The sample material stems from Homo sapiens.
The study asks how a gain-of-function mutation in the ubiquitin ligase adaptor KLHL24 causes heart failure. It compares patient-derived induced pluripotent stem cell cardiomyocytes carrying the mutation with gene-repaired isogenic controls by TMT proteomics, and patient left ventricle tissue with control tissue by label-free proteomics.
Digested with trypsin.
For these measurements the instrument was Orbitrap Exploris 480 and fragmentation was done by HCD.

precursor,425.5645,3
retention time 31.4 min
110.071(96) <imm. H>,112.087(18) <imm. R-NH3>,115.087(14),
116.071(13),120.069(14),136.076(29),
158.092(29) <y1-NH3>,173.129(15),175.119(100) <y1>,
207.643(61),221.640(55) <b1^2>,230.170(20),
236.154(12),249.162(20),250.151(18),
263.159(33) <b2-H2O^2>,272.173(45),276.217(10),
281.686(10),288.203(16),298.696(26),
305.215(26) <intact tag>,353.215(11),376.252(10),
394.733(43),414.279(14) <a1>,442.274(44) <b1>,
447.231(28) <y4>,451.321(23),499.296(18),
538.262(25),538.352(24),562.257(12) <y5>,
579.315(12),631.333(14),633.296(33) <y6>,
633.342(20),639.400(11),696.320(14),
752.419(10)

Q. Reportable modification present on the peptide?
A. Yes, it is modified: a TMTpro tag on the N-terminus.

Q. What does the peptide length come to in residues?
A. Length: 9 residues.

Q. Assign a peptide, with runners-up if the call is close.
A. [TMTpro]-HTVADQSGR
Reliability: 98%
Close rivals: none close

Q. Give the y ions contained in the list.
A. y1, y4, y5 and y6.

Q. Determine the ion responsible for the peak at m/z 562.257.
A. m/z 562.257 is y5: the last 5 residues (DQSGR), charge 1+.

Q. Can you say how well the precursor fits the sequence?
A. Error +1.3 ppm vs. calculated m/z 425.5639.